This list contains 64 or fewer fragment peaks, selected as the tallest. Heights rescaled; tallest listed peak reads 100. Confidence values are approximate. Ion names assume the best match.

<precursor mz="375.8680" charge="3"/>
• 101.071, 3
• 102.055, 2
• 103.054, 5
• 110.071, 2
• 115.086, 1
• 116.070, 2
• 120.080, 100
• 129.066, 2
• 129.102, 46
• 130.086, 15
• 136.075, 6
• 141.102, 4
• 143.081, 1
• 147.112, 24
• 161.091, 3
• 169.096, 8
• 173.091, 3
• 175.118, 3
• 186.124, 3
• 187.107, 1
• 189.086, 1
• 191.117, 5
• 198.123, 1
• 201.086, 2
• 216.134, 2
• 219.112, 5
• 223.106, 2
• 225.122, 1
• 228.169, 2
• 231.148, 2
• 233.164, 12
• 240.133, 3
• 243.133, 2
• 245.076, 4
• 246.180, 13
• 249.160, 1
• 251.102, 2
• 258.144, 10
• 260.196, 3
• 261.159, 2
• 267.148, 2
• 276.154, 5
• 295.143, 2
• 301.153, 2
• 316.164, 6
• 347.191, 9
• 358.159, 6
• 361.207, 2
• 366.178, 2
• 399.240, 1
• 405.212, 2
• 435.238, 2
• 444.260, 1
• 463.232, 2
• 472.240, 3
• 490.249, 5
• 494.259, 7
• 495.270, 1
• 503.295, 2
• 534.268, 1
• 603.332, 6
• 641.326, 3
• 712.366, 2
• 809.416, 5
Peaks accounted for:
mz,ion
147.112,y1
276.154,y2
347.191,y3
494.259,y4
641.326,y5
712.366,y6
809.416,y7
405.212,y7^2
189.086,b2
490.249,b9^2
129.102,y1-18
130.086,y1-17
258.144,y2-18
161.091,a2
141.102,internal-PA-28
169.096,internal-PA
173.091,internal-AE-28
191.117,internal-AF-28
198.123,internal-SK-18
201.086,internal-AE
216.134,internal-SK
219.112,internal-AF
267.148,internal-FF-28
295.143,internal-FF
316.164,internal-PAF
366.178,internal-AFF
444.260,internal-KPAF
463.232,internal-PAFF
534.268,internal-PAFFA
102.055,Imm-E
120.080,Imm-F
Interpretation: TSKPAFFAEK
ID confidence: 99%
Alternative assignments: nothing close
Chemical formula: C53H80N12O15 | Theoretical neutral mass: 1124.5866 Da | Error: -3.9 ppm | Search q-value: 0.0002 | Protein match: Annexin A1 (ANXA1, P04083) | Protein positions: 272-281 | Measured neutral mass: 1124.582 Da | Residues whose order the peaks leave open: T1-S2

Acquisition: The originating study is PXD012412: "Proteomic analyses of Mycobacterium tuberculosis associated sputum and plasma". Species listed for the study: Mycobacterium tuberculosis and Homo sapiens. The sample: extract: FASP tryptic digest. Protease for the digest: trypsin. Tandem mass spectra were obtained on Q Exactive by means of HCD fragmentation.